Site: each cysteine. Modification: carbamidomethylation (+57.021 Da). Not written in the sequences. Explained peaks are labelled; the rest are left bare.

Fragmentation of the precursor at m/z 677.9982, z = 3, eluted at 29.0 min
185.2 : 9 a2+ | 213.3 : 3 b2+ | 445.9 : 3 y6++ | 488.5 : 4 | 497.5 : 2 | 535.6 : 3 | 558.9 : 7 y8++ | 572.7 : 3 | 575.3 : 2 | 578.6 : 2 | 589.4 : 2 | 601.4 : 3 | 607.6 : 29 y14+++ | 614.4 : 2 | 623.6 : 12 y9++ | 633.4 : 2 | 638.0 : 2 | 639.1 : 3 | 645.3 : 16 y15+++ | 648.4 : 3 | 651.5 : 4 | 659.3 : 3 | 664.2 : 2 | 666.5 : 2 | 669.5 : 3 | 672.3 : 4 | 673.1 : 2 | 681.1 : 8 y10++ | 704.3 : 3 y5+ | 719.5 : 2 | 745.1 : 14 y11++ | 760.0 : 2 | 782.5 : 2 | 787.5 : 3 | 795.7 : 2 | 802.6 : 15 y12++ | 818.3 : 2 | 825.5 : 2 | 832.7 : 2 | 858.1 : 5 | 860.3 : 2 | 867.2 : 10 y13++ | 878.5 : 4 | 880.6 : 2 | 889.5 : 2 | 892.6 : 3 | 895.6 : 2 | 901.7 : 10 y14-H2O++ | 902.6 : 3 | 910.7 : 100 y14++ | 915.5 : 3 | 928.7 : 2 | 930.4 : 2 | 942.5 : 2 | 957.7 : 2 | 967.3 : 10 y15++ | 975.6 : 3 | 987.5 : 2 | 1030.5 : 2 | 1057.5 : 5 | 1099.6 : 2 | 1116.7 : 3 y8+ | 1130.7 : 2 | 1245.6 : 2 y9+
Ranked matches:
#1 VISEDKDEPEWMLERR [0.99]
Molecular formula: C87H138N24O30S; Mass error: -0.2 ppm; Intensity explained: 68%; Bonds covered: 10 of 15; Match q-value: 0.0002; Precursor neutral mass: 2030.973 Da; Order not fixed by the main ion series: P9-E10, M12-R16

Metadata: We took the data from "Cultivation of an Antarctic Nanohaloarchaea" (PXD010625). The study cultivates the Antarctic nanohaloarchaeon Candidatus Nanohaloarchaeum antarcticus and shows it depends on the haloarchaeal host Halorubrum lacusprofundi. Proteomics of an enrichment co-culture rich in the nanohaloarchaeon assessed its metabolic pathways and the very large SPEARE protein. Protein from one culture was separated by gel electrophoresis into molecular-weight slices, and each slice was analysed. The sample: run type: fraction series; organism: Candidatus Nanohaloarchaeum antarcticus with Halorubrum lacusprofundi (enrichment co-culture); material: cells (whole cell protein extract); extract: SDS-PAGE gel slice, in-gel trypsin digest; fraction: gel slice 52-95 kDa. Peptides were generated by digestion with trypsin. Tandem mass spectra were obtained on Orbitrap Fusion Lumos. MS2 resolution: low (0.5 m/z tolerance).